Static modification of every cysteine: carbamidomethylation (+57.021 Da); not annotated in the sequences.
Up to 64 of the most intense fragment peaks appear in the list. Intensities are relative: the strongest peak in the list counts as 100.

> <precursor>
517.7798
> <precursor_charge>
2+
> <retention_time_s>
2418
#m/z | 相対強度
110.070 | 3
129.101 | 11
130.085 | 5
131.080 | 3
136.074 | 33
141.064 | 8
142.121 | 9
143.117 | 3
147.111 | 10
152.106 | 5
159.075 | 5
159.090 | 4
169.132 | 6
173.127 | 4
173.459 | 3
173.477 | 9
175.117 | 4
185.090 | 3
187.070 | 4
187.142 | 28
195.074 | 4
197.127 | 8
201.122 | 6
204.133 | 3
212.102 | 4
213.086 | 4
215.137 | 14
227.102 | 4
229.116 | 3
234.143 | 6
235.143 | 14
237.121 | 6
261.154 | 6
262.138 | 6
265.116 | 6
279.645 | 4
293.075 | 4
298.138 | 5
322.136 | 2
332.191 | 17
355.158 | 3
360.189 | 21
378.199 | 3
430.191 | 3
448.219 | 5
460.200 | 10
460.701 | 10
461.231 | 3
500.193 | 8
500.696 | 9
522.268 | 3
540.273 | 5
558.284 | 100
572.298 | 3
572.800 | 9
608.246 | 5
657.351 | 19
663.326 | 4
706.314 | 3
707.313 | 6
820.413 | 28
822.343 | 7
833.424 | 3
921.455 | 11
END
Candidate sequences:
1) LTYVPEAGGK [0.99]
PTMs: none; Molecular formula: C47H75N11O15; Precursor mass error: +0.6 ppm; Matched intensity: 63%; Precursor neutral mass: 1033.545 Da; Order not fixed by the main ion series: none
Annotation:
129.10 → y1-H2O
130.09 → y1-NH3
136.07 → immonium Y
147.11 → y1
187.14 → a2
197.13 → b2-H2O
204.13 → y2
215.14 → b2
227.10 → PE internal
237.12 → TY-CO internal
261.15 → y3
265.12 → TY internal
279.65 → y6++
298.14 → PEA internal
332.19 → y4
355.16 → PEAG internal
360.19 → b3-H2O
378.20 → b3
461.23 → y5
540.27 → y6-H2O
558.28 → y6
657.35 → y7
820.41 → y8
921.46 → y9
Further peaks fit a co-eluting peptide: NPDVCWDK/2 at m/z 517.22, with b2 212.10, y2 262.14, y3 448.22, y4 608.25, y5 707.31, y6 822.34

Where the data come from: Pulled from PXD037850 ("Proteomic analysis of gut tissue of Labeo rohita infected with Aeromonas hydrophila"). The sample originates from Labeo rohita. Sample conditions: material: intestine tissue; treatment: vehicle (PBS injection); time: 48 hours post infection. The protein sample was treated with trypsin for digestion. Setup: Orbitrap Fusion, HCD.